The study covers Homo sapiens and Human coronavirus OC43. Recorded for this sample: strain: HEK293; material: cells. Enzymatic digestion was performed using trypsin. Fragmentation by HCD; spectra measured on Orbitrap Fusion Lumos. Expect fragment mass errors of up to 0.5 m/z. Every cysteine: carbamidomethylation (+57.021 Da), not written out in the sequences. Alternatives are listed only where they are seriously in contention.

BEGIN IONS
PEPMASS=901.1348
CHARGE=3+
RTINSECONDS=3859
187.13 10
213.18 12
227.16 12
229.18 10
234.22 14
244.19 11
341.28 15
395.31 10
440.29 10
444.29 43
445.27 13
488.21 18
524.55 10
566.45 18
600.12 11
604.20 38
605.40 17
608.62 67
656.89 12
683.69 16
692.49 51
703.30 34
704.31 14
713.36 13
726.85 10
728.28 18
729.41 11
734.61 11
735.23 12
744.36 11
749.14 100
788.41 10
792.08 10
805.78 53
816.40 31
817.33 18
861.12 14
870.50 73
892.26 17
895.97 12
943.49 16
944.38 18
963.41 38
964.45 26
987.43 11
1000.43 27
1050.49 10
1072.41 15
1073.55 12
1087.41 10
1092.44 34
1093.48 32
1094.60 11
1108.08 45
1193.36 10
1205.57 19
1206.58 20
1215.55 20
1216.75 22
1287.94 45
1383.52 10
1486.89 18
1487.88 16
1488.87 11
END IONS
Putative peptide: KTEEPPRDFDPALLEFLVCPLSK
Reliability: 0.99
Mass error: -0.3 ppm | Cleavages seen: 11 of 22 | Protein's organism: Homo sapiens | Neutral mass: 2700.383 Da | Order not fixed by the main ion series: K1-E4, P5-D10, P20-K23
Fragment matches: 444.29 -> y4, 445.27 -> y4 isotope, 488.21 -> b4, 604.20 -> y5, 608.62 -> b10 2+, 656.89 -> b11 2+, 692.49 -> b12 2+, 703.30 -> y6, 704.31 -> y6 isotope, 744.36 -> y13 2+, 749.14 -> b13 2+, 805.78 -> b14 2+, 816.40 -> y7, 817.33 -> y7 isotope, 943.49 -> b16 2+, 963.41 -> y8, 964.45 -> y8 isotope, 1000.43 -> b17 2+, 1092.44 -> y9, 1108.08 -> y19 2+, 1205.57 -> y10, 1215.55 -> b10, 1383.52 -> b12, 1486.89 -> y13, 1487.88 -> y13 isotope